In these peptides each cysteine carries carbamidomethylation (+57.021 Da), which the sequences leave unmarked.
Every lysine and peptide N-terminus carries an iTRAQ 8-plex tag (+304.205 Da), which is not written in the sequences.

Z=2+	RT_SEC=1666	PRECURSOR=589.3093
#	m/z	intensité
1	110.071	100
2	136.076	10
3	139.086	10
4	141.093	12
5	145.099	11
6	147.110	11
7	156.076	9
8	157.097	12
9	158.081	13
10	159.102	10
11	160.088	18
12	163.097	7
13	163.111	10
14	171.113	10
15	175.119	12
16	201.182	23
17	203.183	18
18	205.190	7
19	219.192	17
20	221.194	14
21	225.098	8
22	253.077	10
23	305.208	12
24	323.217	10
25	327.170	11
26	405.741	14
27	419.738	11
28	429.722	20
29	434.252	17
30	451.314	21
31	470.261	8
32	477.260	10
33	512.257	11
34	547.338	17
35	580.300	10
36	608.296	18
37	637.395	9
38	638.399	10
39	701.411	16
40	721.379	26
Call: ELPGHTGY [60%]
Measured neutral mass: 1176.604 Da
Identified fragments: 110.07 -> imm. H | 434.25 -> b(1) | 547.34 -> b(2) | 701.41 -> b(4) | 419.74 -> b(5)^2 | 580.30 -> precursor-H2O^2 | 136.08 -> imm. Y | 470.26 -> b(6)^2

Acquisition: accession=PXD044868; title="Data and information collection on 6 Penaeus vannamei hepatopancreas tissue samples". Sample: Penaeus vannamei. Digest: trypsin. Data were collected on Q Exactive HF.